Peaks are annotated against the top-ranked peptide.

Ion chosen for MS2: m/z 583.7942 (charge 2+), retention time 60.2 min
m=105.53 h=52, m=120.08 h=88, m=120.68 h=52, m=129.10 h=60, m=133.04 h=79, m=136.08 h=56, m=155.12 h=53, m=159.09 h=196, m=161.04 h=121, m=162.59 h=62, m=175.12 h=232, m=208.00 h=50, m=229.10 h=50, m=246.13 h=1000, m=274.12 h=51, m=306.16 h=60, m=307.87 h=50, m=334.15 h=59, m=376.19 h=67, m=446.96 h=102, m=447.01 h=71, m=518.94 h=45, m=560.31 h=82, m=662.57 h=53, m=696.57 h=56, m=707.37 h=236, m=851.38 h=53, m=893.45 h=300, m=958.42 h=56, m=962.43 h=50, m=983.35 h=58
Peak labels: Imm-F 120.08, a1 133.04, Imm-W 159.09, y1 175.12, a2 246.13, b2 274.12, int. WF-CO 306.16, int. WF 334.15, y3 376.19, y5 560.31, y6 707.37, y7 893.45
Match: C(cam)IWFAISNR
Probability: 0.99
Mods: carbamidomethylation on C1 | Mass error: +3.1 ppm | Bonds covered: 5 of 8 | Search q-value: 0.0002 | Order not fixed by the main ion series: C1-I2, A5-I6, S7-N8

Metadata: Origin (species): Homo sapiens. Sample conditions: material: well-differentiated pediatric bronchial epithelial cell culture secretome; time: 96 hours post-infection. The peptides come from proteins digested with trypsin. Fragment spectra were generated by HCD and measured on Q Exactive.